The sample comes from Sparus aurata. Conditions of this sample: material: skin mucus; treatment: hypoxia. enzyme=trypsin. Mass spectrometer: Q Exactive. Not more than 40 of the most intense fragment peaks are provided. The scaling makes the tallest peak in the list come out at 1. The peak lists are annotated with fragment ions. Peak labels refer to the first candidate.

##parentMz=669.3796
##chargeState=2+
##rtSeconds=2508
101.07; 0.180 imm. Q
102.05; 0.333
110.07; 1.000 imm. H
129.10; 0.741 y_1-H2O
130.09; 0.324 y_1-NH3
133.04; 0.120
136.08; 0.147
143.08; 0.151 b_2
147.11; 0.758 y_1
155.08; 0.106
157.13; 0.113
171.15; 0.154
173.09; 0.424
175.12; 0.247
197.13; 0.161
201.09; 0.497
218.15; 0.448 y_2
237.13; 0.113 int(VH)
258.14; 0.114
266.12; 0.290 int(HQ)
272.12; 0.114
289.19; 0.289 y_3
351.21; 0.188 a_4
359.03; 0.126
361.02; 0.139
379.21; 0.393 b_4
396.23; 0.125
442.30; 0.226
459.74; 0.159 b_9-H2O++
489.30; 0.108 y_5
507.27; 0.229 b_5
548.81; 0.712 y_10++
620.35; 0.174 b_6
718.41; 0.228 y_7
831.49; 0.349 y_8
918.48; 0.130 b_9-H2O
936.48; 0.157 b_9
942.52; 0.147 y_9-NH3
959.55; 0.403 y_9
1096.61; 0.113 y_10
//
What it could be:
* AAVHQLTQSLAAK [near certain, 99%]
Mods: none | Formula: C58H100N18O18 | Calculated monoisotopic mass: 1336.7463 Da | Precursor error: -1.2 ppm | Matched intensity: 71% | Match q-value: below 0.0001 | Protein: Dihydropteridine reductase (QDPR, A0A671W1N9) | Residues: 167-179 | Protein's organism: Sparus aurata | Precursor neutral mass: 1336.745 Da | Order taken from the database: T7-Q8